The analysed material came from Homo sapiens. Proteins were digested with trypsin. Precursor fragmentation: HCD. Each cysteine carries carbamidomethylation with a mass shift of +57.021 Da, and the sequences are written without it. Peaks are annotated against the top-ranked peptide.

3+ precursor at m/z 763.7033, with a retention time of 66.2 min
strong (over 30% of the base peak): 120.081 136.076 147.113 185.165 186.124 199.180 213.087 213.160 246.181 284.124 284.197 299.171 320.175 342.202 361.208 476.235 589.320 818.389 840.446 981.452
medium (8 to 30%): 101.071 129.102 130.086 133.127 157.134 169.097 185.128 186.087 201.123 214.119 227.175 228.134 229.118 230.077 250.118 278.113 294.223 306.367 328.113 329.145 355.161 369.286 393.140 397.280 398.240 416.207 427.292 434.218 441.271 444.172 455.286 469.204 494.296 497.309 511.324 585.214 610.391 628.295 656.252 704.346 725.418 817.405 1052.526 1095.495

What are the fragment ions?
147.113: y_1
246.181: y_2
361.208: y_3
476.235: y_4
589.320: y_5
704.346: y_6
818.389: y_7
981.452: y_8
1095.495: y_9
213.160: b_2
284.197: b_3
397.280: b_4
511.324: b_5
610.391: b_6
725.418: b_7
840.446: b_8
1052.526: b_10
129.102: y_1-H2O
130.086: y_1-NH3
494.296: b_5-NH3
185.165: a_2
369.286: a_4
157.134: internal IA-CO
185.128: internal IA
186.087: internal AN
186.124: internal NV-CO
201.123: internal DI-CO
213.087: internal DP
214.119: internal NV
228.134: internal IN
229.118: internal DI
230.077: internal ND
250.118: internal NY-CO
278.113: internal NY
284.124: internal PDA
299.171: internal AIN
328.113: internal DDP
329.145: internal NVD
355.161: internal PDAA
393.140: internal YND
398.240: internal AINV
444.172: internal NVDD
469.204: internal PDAAN
136.076: imm Y

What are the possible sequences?
VIAINVDDPDAANYNDIN(deam)DVK (confidence 0.99)

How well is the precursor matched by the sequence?
The m/z calculates to 763.7009, so the error is +3.2 ppm.

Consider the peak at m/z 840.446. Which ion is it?
Ion b_8 is the peak at m/z 840.446: the first 8 residues (VIAINVDD), charge 1+.

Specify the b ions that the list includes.
b2, b3, b4, b5, b6, b7, b8 and b10.